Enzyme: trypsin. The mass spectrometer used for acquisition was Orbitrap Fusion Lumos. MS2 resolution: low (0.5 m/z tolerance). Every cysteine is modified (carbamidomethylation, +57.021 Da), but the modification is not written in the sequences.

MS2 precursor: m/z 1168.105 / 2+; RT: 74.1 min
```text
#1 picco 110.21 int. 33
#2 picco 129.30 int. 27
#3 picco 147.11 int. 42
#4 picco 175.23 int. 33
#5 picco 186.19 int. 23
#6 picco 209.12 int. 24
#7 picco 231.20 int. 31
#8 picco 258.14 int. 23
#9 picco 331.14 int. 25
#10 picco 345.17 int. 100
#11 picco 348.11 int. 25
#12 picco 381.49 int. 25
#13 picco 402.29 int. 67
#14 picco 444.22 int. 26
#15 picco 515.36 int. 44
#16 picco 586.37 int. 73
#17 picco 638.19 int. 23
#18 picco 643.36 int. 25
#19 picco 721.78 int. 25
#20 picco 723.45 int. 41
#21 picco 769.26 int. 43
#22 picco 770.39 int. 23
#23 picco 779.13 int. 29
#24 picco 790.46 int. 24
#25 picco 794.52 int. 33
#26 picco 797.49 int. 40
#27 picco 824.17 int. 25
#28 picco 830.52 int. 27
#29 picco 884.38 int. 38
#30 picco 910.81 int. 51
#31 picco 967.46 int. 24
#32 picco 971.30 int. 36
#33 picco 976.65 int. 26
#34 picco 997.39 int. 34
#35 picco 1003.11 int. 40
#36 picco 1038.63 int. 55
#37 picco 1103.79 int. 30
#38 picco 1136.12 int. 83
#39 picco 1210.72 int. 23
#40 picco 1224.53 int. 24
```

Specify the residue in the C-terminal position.
Residue: lysine (K).

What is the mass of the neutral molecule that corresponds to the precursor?
The m/z less the proton mass (1.00728), all multiplied by 2, is 2334.195 Da.

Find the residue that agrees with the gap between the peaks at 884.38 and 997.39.
Subtraction gives 113.01, which matches the residue mass of leucine or isoleucine (L/I) (113.08).

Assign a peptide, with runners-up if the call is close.
TENVSEHSLQVAM[+15.9949]VAHALAAIK
Chance of being right: 99%
Could also be: nothing close

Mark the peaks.
y1 = 147.11; y3 = 331.14; y4 = 402.29; y5 = 515.36; y6 = 586.37; y7 = 723.45; y8 = 794.52; y12 = 1210.72; b2 = 231.20; b3 = 345.17; b4 = 444.22; b7 = 797.49; b8 = 884.38; b9 = 997.39; b11 = 1224.53; b13++ = 721.78; b18++ = 967.46; b19++ = 1003.11; b20++ = 1038.63; b6-NH3 = 643.36; immonium H = 110.21

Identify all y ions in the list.
y1, y3, y4, y5, y6, y7, y8 and y12.